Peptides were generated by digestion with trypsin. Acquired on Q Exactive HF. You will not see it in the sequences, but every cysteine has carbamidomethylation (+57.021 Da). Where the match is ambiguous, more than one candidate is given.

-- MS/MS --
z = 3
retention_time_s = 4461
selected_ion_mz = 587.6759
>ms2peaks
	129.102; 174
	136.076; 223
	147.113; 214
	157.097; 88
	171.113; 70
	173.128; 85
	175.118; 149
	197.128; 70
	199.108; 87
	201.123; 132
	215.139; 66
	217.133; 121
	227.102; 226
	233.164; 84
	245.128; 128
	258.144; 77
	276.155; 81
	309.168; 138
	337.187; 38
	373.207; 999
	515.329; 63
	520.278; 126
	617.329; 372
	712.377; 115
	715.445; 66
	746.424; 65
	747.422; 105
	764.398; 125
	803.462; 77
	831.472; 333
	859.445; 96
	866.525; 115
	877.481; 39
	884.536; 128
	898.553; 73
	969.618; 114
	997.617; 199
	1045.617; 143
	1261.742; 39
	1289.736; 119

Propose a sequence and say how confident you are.
VGLFRPITLFPFPEK
Certainty: confident

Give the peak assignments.
147.113 -> y(1) +K, 276.155 -> y(2) +E, 373.207 -> y(3) +P, 520.278 -> y(4) +F, 617.329 -> y(5) +P, 309.168 -> y(5)++, 764.398 -> y(6) +F, 877.481 -> y(7) +L, 746.424 -> y(12)++, 831.472 -> y(14)++ +GL, 157.097 -> b(2) +VG, 884.536 -> b(8), 997.617 -> b(9) +L, 258.144 -> y(2)-H2O, 866.525 -> b(8)-H2O, 129.102 -> a(2), 969.618 -> a(9), 171.113 -> internal GL, 197.128 -> internal IT-H2O, 199.108 -> internal PE-CO, 215.139 -> internal IT, 217.133 -> internal FP-CO, 227.102 -> internal PE, 245.128 -> internal FP